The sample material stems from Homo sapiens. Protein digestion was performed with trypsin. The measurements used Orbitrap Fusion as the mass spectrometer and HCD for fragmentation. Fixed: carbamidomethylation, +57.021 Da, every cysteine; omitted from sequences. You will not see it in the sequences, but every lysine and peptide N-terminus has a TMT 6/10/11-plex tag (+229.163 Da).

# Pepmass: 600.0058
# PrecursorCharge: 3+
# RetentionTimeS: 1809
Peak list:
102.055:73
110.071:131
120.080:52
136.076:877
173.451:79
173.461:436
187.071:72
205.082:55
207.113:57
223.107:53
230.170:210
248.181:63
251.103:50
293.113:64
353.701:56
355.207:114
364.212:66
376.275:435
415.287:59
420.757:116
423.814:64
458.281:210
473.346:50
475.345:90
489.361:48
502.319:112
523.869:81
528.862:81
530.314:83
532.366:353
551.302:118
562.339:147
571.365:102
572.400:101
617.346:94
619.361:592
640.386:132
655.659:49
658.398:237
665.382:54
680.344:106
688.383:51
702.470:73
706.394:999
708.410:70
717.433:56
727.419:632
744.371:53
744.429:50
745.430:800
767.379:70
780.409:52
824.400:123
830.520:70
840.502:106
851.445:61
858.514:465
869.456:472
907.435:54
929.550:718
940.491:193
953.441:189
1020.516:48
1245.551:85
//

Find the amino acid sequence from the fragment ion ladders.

The precursor at m/z 600.0058, charge 3+, has a neutral mass of 1796.996 Da.

y ions, from the C-terminus, starting at water plus a proton (19.018):
y(n) 205.082: +186.064 = possibly W, or A + D, or E + G
y(n) 562.339: +357.257 = K(+229.16)
y(n) 619.361: +57.022 = G
y(n) 706.394: +87.033 = S
y(n) 869.456: +163.062 = Y
y(n) 940.491: +71.035 = A
MH+ exceeds the last y ion by 857.51, corresponding to a gap of unknown composition

The b-ion series, read from the N-terminus, with a start of 1.007 (one proton):
b2 458.281: +457.274 = possibly D + L/I, or E + V, or M + P, after taking off the terminal +229.16
b3 571.365: +113.084 = L/I
b4 658.398: +87.033 = S
b5 745.430: +87.032 = S
b6 858.514: +113.084 = L/I
b7 929.550: +71.036 = A

So far the sequence reads [457.274 Da]LSSLAYSGK[186.064 Da], with masses in place of the unread parts. Any L could be I.

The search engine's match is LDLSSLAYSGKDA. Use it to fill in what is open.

- (+229.16)-LD: calculated 457.274, observed 457.274
- DA: calculated 186.064, observed 186.064
Whole peptide: calculated 1796.993 Da, measured 1796.996.

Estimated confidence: 0.99
Peak assignments: 136.08 = imm. Y, 187.07 = y2-H2O, 205.08 = y2, 223.11 = YS-CO internal, 230.17 = tag ion, 251.10 = YS internal, 353.70 = y5^2+, 415.29 = GK internal, 458.28 = b2, 502.32 = SGK internal, 530.31 = GKD internal, 562.34 = y3, 571.37 = b3, 617.35 = SGKD internal, 619.36 = y4, 640.39 = b4-H2O, 658.40 = b4, 665.38 = YSGK internal, 688.38 = y5-H2O, 706.39 = y5, 717.43 = a5, 727.42 = b5-H2O, 745.43 = b5, 830.52 = a6, 840.50 = b6-H2O, 851.45 = y6-H2O, 858.51 = b6, 869.46 = y6, 929.55 = b7, 940.49 = y7